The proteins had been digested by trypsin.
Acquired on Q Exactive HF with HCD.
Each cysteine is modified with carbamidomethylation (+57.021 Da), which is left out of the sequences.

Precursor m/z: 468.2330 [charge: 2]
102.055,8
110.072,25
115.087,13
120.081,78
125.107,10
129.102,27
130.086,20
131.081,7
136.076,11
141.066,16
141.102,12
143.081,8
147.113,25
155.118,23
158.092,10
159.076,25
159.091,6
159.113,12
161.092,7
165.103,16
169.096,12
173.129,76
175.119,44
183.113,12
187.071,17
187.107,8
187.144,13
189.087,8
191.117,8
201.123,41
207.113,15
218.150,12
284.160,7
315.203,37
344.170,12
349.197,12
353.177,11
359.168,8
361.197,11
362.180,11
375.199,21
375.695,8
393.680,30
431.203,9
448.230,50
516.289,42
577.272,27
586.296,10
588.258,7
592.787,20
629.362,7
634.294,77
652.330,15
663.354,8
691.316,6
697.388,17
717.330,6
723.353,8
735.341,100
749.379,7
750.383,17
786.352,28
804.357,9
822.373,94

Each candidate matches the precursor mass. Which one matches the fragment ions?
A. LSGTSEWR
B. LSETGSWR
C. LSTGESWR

LSTGESWR (C).

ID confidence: 0.99
Fragment matches: y1 +R (175.12), y2 +W (361.20), y3 +S (448.23), y4 +E (577.27), y5 +G (634.29), y6 +T (735.34), y7 +S (822.37), b2 +LS (201.12), y1-NH3 (158.09), y2-NH3 (344.17), y3-NH3 (431.20), y6-H2O (717.33), y6-H2O++ (359.17), y7-H2O (804.36), b2-H2O (183.11), b3-H2O (284.16), a2 (173.13), int(TG-CO) (131.08), int(TG-H2O) (141.07), int(TG) (159.08), int(ST-CO) (161.09), int(GE) (187.07), int(ST) (189.09), immonium E (102.06), immonium W (159.09)